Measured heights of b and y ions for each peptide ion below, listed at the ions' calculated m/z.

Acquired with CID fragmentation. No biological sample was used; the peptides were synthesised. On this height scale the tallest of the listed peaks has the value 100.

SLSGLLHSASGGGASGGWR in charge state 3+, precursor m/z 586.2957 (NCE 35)
175.119 2 y1
201.123 7 b2
281.640 4 y5^2
288.155 4 b3
317.159 2 y6^2
345.177 3 b4
354.706 1 b7^2
361.198 3 y2
374.180 6 y8^2
398.222 2 b8^2
402.691 10 y9^2
418.220 14 y3
433.740 7 b9^2
446.207 14 y10^2
458.261 8 b5
475.241 54 y4
477.256 6 b10^2
481.726 3 y11^2
505.767 8 b11^2
525.242 12 y12^2
534.278 20 b12^2
562.273 69 y5
571.345 10 b6
593.771 2 y13^2
598.307 21 b14^2
633.310 41 y6
641.823 56 b15^2
650.313 13 y14^2
670.334 12 b16^2
690.332 15 y7
698.844 7 b17^2
706.855 2 y15^2
708.404 4 b7
735.366 13 y16^2
747.353 11 y8
778.882 100 y17^2
791.884 4 b18^2
804.375 8 y9
835.424 1 y18^2
866.473 11 b9
891.407 6 y10
953.505 8 b10
1010.527 4 b11
1067.548 3 b12
1124.569 1 b13

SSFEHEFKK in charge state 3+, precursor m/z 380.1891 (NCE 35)
147.113 8 y1
175.071 10 b2
322.140 2 b3
344.692 3 y5^2
359.146 1 b6^2
409.214 5 y6^2
482.748 100 y7^2
496.727 1 b8^2
526.264 15 y8^2

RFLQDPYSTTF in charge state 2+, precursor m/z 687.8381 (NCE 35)
267.134 23 y2
368.182 5 y3
379.203 5 b6^2
417.261 5 b3
455.214 8 y4
460.735 5 b7^2
504.251 15 b8^2
545.319 26 b4
554.775 15 b9^2
605.299 100 b10^2
618.277 10 y5
660.346 69 b5
715.330 36 y6
757.399 5 b6
830.357 18 y7
920.462 28 b7
958.415 5 y8
1007.495 15 b8
1071.499 5 y9
1108.542 36 b9
1209.590 10 b10

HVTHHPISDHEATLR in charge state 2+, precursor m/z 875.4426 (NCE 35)
338.182 5 b3
460.288 6 y4
475.241 8 b4
569.796 1 y10^2
589.330 1 y5
612.300 31 b5
638.326 8 y11^2
706.855 12 y12^2
709.353 1 b6
726.389 43 y6
757.379 13 y13^2
788.387 3 b14^2
806.913 3 y14^2
822.437 4 b7
841.416 3 y7
928.448 6 y8
1024.496 24 b9
1041.532 2 y9
1138.585 100 y10
1161.555 1 b10
1275.644 26 y11
1290.597 4 b11
1412.703 8 y12
1513.751 2 y13